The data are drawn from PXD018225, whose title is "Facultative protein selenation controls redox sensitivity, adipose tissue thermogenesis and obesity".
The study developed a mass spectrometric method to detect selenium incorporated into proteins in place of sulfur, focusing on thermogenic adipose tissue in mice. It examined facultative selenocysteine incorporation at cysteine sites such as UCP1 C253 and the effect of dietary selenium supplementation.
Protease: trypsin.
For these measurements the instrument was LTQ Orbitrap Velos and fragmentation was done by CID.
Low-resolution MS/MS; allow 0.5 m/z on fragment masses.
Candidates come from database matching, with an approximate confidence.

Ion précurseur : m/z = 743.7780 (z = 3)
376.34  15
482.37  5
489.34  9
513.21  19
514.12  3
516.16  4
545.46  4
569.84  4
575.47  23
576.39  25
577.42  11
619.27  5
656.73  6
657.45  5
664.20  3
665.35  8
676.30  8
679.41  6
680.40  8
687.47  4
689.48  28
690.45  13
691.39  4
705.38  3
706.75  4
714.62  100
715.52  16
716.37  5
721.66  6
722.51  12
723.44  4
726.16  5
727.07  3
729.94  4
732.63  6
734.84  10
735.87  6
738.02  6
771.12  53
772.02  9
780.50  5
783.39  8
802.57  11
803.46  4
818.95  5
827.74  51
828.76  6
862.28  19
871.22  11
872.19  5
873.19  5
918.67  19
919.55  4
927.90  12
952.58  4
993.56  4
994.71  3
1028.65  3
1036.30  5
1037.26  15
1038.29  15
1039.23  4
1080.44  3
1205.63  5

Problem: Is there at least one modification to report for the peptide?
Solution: Yes. The peptide carries the following: a TMT 6/10/11-plex tag on the N-terminus, a TMT 6/10/11-plex tag on K1 and a TMT 6/10/11-plex tag on K14.

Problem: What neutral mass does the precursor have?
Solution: Neutral mass = 3 × (m/z − 1.00728) = 2228.312 Da.

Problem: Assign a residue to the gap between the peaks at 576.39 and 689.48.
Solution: The spacing comes out at 113.09. That corresponds to leucine or isoleucine (L/I), residue mass 113.08.

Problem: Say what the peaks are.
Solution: 376.34 -> y1, 489.34 -> y2, 576.39 -> y3, 689.48 -> y4, 802.57 -> y5, 482.37 -> b5++, 575.47 -> b7++, 714.62 -> b9++, 771.12 -> b10++, 827.74 -> b11++, 871.22 -> b12++, 927.90 -> b13++, 918.67 -> b13-H2O++, 577.42 -> y3 isotope, 690.45 -> y4 isotope

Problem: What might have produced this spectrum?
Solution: [+229.1629]-K[+229.1629]FSAAGEYDILSIK[+229.1629]
ID confidence: secure
Also possible: none